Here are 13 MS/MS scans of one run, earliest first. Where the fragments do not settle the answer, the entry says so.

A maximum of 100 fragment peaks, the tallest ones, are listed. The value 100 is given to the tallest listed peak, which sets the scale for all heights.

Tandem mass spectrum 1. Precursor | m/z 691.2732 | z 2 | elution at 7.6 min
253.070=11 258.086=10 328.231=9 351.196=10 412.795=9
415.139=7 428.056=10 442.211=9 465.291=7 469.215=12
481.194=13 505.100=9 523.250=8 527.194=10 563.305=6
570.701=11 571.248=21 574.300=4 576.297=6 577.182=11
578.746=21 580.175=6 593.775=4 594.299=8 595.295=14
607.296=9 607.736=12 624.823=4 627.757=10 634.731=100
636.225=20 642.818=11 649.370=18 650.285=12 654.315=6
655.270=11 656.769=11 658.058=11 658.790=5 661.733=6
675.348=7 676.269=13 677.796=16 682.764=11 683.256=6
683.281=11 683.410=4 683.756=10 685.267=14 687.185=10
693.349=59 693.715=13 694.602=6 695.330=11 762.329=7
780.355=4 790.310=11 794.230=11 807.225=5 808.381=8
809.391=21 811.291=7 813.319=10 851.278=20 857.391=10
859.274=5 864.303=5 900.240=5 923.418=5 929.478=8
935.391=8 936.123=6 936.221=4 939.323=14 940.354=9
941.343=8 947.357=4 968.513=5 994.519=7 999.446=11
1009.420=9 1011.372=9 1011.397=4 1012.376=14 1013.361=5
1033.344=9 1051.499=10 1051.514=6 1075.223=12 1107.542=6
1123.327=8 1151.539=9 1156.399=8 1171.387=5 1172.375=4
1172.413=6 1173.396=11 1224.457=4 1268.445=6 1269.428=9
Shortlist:
- LPC[Carbamidomethyl]AESC[Carbamidomethyl]EC[Carbamidomethyl]QK, 95%
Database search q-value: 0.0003; Specificity: one end was not made by the enzyme
Matched peaks:
442.211	b(4)+
571.248	b(5)+
634.731	y(10)++
682.764	p-NH3++
811.291	y(6)+
940.354	y(7)+
947.357	b(8)+
1011.397	y(8)+

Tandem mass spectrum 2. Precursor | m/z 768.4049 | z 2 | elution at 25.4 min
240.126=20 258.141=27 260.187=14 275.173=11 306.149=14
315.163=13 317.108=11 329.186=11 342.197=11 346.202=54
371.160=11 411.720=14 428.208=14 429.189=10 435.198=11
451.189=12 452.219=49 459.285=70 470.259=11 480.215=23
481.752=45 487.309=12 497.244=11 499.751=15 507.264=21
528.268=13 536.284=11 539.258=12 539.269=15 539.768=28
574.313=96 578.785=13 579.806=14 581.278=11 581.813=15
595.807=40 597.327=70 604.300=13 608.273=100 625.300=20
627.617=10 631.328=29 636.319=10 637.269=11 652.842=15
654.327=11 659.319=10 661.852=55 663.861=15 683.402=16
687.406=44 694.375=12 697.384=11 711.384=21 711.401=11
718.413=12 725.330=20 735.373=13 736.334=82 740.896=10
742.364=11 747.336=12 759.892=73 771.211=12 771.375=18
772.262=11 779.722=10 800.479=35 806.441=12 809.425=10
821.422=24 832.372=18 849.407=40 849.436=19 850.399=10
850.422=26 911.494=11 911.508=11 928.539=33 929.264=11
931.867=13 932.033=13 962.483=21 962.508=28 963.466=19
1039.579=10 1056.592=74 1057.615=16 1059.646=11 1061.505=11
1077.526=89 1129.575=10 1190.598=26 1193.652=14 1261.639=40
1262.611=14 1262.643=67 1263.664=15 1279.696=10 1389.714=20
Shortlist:
- GGVEHQQLLDLAQK, 99%
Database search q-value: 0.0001; Specificity: one end was not made by the enzyme
Matched peaks:
258.141	y(2)-NH3+
275.173	y(2)+
329.186	y(3)-NH3+
342.197	internal LLD
346.202	y(3)+
428.208	internal DLAQ
452.219	a(5)+
459.285	y(4)+
470.259	internal QLLD
480.215	b(5)+
481.752	b(9)++
507.264	internal HQQL
539.269	b(10)++
574.313	y(5)+
595.807	b(11)++
597.327	y(10)++
608.273	b(6)+
631.328	b(12)++
652.842	y(11)-H2O++
661.852	y(11)++
687.406	y(6)+
711.384	y(12)++
736.334	b(7)+
759.892	p-NH3++
800.479	y(7)+
821.422	a(8)+
832.372	b(8)-NH3+
849.407	b(8)+
911.508	y(8)-NH3+
928.539	y(8)+
962.508	b(9)+
1039.579	y(9)-NH3+
1056.592	y(9)+
1077.526	b(10)+
1190.598	b(11)+
1193.652	y(10)+
1261.639	b(12)+
1389.714	b(13)+

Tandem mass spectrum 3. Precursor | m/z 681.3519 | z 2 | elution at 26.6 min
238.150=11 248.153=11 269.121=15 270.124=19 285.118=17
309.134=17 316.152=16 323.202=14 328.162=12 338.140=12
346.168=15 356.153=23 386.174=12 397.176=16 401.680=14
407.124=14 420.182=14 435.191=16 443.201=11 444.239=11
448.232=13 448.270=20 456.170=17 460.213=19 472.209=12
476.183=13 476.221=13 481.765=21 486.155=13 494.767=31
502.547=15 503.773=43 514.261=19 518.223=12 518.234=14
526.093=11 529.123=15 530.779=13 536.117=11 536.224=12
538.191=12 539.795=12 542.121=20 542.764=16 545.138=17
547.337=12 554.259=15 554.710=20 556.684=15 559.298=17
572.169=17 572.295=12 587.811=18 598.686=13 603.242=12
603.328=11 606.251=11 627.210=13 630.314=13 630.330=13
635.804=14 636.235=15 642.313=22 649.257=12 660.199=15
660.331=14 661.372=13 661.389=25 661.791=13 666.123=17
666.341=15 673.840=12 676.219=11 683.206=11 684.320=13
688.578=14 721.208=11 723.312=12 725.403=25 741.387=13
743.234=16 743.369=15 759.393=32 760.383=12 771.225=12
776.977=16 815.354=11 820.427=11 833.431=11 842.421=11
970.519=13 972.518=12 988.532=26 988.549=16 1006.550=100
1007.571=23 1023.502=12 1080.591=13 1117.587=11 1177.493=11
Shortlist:
- ST[Dehydrated]GGAPTFNVTVTK, 25%
- S[Dehydrated]TGGAPTFNVTVTK, 15%
The peaks do not settle the modification site.
Matched peaks, taking the likeliest candidate:
248.153	y(2)+
269.121	internal T[Dehydrated]GGA
285.118	b(4)+
338.140	b(5)-H2O+
356.153	b(5)+
435.191	b(6)-H2O+
448.270	y(4)+
460.213	internal PTFN
494.767	y(9)-H2O++
503.773	y(9)++
530.779	y(10)-NH3++
547.337	y(5)+
554.259	b(7)+
559.298	y(11)-NH3++
587.811	y(12)-NH3++
660.331	internal PTFNVT
661.389	y(6)+
815.354	b(9)+
988.549	y(9)-H2O+
1006.550	y(9)+
1117.587	y(11)-NH3+

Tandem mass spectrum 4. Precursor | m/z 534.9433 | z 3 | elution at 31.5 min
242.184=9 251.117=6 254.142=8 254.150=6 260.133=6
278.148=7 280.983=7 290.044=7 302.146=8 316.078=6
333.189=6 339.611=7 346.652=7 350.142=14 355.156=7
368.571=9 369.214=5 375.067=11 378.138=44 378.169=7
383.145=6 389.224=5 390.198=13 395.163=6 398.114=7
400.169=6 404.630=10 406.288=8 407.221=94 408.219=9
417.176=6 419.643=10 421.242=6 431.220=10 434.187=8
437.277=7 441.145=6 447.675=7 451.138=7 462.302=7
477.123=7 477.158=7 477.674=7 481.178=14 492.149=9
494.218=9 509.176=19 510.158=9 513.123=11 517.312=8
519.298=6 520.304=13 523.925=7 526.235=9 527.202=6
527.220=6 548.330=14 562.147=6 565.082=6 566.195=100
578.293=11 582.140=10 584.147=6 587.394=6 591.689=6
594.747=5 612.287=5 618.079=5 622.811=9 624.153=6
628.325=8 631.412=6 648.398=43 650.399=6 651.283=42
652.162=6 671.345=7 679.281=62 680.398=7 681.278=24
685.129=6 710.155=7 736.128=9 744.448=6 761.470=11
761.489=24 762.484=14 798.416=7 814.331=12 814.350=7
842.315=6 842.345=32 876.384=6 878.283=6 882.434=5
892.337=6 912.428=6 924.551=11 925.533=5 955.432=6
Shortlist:
- [Glu->pyro-Glu]-EEHMGIYILKPYK, 70%
Matched peaks:
350.142	a(3)+
378.138	b(3)+
390.198	y(3)-NH3+
407.221	y(3)+
509.176	b(4)+
517.312	y(4)-H2O+
566.195	b(5)+
648.398	y(5)+
651.283	a(6)+
679.281	b(6)+
744.448	y(6)-NH3+
761.489	y(6)+
814.350	a(7)+
842.345	b(7)+
924.551	y(7)+
955.432	b(8)+

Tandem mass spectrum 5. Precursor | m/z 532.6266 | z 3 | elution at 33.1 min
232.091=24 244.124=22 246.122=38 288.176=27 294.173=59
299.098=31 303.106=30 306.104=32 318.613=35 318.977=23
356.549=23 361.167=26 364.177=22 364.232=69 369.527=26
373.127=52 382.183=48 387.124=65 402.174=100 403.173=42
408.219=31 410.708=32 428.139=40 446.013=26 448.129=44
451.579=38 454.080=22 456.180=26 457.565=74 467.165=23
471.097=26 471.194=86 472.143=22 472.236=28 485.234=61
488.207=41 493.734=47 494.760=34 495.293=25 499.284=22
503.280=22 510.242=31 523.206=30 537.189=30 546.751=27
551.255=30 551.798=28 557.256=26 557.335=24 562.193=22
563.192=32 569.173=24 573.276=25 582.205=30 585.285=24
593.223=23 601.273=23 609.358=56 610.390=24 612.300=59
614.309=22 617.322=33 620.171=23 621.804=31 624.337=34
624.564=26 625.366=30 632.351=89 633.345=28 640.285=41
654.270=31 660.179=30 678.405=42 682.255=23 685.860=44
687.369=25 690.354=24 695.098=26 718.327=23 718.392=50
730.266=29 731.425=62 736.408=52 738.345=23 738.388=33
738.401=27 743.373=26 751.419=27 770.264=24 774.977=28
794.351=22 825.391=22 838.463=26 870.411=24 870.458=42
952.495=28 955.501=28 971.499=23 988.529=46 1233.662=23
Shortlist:
- ILHMLQEVDKEIK, 45%
Matched peaks:
364.232	b(3)+
494.760	y(8)++
632.351	y(5)+
718.392	b(6)-H2O+
731.425	y(6)+
736.408	b(6)+
971.499	y(8)-NH3+
988.529	y(8)+

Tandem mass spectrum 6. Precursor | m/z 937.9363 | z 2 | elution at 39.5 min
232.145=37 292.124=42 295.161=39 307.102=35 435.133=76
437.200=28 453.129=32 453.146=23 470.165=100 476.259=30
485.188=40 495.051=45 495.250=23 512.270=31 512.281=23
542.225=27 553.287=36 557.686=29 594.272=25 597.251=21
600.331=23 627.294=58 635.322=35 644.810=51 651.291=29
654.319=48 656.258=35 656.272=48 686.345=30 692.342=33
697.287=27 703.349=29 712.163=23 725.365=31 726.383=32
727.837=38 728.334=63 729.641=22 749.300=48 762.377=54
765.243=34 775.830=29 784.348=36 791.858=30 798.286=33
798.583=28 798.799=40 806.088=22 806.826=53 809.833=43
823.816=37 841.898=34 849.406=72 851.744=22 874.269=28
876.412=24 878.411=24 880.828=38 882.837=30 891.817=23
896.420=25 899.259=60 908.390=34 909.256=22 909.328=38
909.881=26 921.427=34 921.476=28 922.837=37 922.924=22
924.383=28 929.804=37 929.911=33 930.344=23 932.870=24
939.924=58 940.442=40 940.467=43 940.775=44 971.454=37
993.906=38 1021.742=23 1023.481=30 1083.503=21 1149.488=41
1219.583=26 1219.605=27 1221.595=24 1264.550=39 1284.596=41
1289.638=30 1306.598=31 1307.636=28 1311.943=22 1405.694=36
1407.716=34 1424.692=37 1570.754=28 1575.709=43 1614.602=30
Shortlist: none found

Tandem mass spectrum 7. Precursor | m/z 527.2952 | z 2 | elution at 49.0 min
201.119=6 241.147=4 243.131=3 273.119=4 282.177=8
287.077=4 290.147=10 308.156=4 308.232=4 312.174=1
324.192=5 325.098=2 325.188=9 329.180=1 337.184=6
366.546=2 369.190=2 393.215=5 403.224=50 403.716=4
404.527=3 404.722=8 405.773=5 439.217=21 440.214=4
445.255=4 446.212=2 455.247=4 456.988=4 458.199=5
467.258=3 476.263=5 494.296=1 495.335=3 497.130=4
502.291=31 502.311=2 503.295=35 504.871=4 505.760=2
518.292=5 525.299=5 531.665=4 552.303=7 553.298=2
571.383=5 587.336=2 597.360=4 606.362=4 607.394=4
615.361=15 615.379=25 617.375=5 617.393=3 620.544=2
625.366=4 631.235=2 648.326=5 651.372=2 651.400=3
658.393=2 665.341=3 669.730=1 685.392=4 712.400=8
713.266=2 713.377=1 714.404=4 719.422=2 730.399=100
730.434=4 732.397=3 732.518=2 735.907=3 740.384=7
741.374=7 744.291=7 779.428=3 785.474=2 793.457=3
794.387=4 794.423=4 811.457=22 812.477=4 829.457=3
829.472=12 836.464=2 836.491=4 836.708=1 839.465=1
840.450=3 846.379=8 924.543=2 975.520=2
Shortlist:
- E[Dehydrated]IVDLVLDR, 30%
- EIVD[Dehydrated]LVLDR, 5%
The peaks do not settle the modification site.
Matched peaks, taking the likeliest candidate:
273.119	y(2)-NH3+
290.147	y(2)+
324.192	b(3)+
403.224	y(3)+
439.217	b(4)+
502.291	y(4)+
518.292	p-H2O++
552.303	b(5)+
597.360	y(5)-H2O+
615.379	y(5)+
651.372	b(6)+
712.400	y(6)-H2O+
713.377	y(6)-NH3+
730.399	y(6)+
811.457	y(7)-H2O+
829.472	y(7)+
924.543	y(8)-H2O+

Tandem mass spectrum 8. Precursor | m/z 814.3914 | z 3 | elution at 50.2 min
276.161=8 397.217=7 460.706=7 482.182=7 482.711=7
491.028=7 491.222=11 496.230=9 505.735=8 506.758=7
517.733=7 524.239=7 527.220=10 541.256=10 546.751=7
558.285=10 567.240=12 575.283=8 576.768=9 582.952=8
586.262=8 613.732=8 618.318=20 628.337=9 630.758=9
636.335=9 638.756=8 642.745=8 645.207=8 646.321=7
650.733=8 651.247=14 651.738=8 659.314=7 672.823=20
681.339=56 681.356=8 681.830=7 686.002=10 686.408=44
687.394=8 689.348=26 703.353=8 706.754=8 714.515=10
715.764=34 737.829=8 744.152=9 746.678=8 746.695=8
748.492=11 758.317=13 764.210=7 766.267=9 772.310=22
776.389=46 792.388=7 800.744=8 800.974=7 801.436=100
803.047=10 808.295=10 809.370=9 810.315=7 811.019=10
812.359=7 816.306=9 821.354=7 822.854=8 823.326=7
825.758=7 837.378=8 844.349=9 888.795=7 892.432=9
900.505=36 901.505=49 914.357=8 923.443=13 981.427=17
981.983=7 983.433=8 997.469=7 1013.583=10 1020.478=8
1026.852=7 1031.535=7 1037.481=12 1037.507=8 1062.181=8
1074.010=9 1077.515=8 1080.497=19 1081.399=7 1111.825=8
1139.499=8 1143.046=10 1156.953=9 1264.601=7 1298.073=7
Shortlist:
- YAFGQEK[Carbamyl]NVPLNNFSADQVTR, 35%
Matched peaks:
276.161	y(2)+
482.711	b(8)-NH3++
491.222	b(8)++
567.240	b(5)+
618.318	y(5)+
672.823	y(12)-NH3++
681.339	y(12)++
689.348	y(6)+
776.389	y(7)+
923.443	y(8)+
981.427	b(8)+
1020.478	y(9)-NH3+
1037.507	y(9)+
1080.497	b(9)+
1264.601	y(11)+

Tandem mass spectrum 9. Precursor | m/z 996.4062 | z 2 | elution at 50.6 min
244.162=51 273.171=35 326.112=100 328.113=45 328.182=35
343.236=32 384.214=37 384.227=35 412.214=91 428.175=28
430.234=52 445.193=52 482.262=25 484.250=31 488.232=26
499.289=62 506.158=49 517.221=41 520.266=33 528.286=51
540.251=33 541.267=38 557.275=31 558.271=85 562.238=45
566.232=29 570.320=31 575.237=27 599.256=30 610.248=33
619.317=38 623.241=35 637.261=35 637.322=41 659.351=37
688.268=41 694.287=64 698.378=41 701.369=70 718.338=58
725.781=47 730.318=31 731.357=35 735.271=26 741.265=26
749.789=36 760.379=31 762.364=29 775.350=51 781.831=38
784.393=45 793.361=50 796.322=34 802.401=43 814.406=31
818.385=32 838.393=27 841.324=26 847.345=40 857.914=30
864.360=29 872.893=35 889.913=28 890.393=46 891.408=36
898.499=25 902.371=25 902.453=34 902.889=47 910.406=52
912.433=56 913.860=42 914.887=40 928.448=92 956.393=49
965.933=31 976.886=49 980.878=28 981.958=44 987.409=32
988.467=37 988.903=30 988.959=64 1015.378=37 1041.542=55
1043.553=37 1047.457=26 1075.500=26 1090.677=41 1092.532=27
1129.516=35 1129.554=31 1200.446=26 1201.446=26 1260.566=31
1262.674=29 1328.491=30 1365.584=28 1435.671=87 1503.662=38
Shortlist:
- GSSVVAYEGQSWHDYC[Carbamidomethyl]F, 45%
Matched peaks:
326.112	y(2)+
412.214	b(5)-H2O+
430.234	b(5)+
741.265	y(5)+
775.350	b(8)-H2O+
793.361	b(8)+
913.860	b(16)++
987.409	p-H2O++
1047.457	b(11)-H2O+
1328.491	y(10)+
1503.662	b(14)+

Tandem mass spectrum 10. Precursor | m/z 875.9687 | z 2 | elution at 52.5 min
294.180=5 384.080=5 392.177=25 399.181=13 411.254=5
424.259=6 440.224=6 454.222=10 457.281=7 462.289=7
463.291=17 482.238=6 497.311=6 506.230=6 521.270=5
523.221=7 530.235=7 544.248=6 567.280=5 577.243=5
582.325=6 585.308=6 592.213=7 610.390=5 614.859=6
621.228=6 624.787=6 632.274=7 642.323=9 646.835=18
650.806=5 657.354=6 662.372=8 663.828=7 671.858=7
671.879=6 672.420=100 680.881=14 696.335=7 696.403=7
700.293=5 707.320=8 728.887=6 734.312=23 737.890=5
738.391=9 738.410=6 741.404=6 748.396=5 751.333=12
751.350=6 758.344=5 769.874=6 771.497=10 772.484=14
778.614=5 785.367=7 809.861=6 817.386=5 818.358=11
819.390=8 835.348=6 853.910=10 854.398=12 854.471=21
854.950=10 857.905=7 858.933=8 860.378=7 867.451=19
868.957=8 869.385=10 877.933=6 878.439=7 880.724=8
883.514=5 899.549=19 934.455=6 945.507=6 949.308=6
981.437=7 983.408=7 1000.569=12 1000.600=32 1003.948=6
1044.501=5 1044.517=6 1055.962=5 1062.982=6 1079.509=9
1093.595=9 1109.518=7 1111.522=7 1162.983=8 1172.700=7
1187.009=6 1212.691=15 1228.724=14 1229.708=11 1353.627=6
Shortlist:
- YLDMGK[Carbamyl]TQVPLTTLK, 90%
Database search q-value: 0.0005
Matched peaks:
392.177	b(3)+
411.254	internal VPLT
462.289	y(4)+
523.221	b(4)+
614.859	y(11)++
671.879	y(12)-NH3++
672.420	y(6)+
728.887	y(13)-H2O++
734.312	b(6)-NH3+
737.890	y(13)++
751.350	b(6)+
771.497	y(7)+
835.348	b(7)-NH3+
867.451	p-NH3++
899.549	y(8)+
1000.600	y(9)+
1079.509	b(9)+
1228.724	y(11)+

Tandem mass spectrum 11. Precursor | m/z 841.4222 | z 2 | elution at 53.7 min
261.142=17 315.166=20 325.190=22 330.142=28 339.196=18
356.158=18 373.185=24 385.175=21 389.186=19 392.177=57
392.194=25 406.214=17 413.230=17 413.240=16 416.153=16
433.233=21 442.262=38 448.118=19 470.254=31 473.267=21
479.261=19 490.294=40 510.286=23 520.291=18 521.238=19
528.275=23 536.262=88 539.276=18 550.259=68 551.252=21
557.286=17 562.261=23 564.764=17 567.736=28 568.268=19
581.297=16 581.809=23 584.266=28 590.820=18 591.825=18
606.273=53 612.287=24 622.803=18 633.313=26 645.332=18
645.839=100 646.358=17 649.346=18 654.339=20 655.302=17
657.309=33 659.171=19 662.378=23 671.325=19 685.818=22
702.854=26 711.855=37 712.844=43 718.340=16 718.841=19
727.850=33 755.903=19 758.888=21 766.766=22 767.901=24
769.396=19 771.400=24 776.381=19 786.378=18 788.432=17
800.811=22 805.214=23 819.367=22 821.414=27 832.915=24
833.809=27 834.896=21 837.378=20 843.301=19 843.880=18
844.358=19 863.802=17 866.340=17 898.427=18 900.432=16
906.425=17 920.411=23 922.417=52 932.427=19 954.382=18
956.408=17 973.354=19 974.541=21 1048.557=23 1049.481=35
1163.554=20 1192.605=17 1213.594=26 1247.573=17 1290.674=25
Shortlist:
- IENLSNLHQLQMLE, 80%
- IENISNLHQLQMLE, 15%
Leucine and isoleucine cannot be told apart here.
Matched peaks, taking the likeliest candidate:
261.142	y(2)+
392.177	y(3)+
442.262	a(4)+
470.254	b(4)+
539.276	b(5)-H2O+
557.286	b(5)+
581.809	b(10)++
633.313	y(5)+
645.839	b(11)++
654.339	y(11)-H2O++
671.325	b(6)+
702.854	b(12)-NH3++
711.855	y(12)-NH3++
758.888	b(13)-H2O++
767.901	b(13)++
776.381	y(13)-NH3++
832.915	p-NH3++
898.427	y(7)+
1290.674	b(11)+

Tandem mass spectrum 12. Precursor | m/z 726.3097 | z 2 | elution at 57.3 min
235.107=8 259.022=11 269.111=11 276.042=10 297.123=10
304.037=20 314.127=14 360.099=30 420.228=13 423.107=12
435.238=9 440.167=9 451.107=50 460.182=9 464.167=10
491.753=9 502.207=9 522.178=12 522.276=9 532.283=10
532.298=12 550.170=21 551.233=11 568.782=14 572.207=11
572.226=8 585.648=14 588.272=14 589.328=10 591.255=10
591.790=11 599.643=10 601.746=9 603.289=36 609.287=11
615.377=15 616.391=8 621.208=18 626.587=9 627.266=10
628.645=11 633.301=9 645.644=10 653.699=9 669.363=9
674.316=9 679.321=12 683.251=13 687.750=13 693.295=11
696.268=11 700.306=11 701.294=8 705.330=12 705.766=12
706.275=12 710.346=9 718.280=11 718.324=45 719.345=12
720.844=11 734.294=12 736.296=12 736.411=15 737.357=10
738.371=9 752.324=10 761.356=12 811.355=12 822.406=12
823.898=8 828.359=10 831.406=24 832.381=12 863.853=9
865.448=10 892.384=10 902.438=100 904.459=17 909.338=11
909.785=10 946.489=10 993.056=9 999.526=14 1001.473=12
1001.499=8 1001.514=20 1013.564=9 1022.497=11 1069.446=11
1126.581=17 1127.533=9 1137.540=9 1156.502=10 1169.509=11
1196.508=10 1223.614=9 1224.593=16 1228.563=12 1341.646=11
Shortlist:
- C[Pyro-carbamidomethyl]C[Carbamidomethyl]FVALDPTEEK, 90%
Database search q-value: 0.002
Matched peaks:
276.042	a(2)+
304.037	b(2)+
423.107	a(3)+
451.107	b(3)+
522.178	a(4)+
550.170	b(4)+
603.289	y(5)+
621.208	b(5)+
700.306	y(6)-H2O+
701.294	y(6)-NH3+
718.324	y(6)+
734.294	b(6)+
831.406	y(7)+
902.438	y(8)+
1001.514	y(9)+

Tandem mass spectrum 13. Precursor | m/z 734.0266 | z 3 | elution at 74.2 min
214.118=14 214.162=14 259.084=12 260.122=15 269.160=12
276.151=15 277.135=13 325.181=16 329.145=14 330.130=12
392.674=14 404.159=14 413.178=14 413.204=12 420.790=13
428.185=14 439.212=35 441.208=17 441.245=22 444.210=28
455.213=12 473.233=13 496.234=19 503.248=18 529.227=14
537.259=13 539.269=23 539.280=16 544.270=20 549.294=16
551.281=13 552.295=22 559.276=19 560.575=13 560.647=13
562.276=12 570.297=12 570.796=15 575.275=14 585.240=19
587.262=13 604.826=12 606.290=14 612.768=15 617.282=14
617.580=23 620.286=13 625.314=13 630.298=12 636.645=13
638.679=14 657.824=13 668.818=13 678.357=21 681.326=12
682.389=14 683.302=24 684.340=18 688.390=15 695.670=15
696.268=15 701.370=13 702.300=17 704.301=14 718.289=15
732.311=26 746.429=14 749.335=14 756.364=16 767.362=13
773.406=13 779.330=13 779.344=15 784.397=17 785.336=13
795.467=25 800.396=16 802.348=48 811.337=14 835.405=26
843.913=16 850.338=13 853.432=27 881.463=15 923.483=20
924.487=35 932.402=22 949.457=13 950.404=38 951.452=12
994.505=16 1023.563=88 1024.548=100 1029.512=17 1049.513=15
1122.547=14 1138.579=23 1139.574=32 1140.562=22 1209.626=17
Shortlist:
- TASNVEEAFINTAK[Carbamyl]EIYEK, 70%
- TASNVEEAFINTAKEIYEK[Carbamyl], 20%
The peaks do not settle the modification site.
Matched peaks, taking the likeliest candidate:
260.122	b(3)+
276.151	y(2)+
330.130	internal EEA
439.212	y(3)+
455.213	b(5)-H2O+
473.233	b(5)+
552.295	y(4)+
585.240	b(6)-NH3+
785.336	b(8)-NH3+
802.348	b(8)+
835.405	y(6)-NH3+
923.483	y(7)+
932.402	b(9)-NH3+
1024.548	y(8)+
1138.579	y(9)+
1139.574	y(9)+ M+1

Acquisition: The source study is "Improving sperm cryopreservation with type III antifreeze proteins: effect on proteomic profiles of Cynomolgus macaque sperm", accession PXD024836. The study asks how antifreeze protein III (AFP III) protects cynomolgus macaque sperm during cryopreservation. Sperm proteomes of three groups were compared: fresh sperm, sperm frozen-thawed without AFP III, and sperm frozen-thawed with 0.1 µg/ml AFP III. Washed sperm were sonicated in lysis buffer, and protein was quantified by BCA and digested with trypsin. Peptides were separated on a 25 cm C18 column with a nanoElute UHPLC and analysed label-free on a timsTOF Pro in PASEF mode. Experimental condition: organism: Macaca fascicularis; material: sperm. Proteins were digested with trypsin. The data come from timsTOF Pro.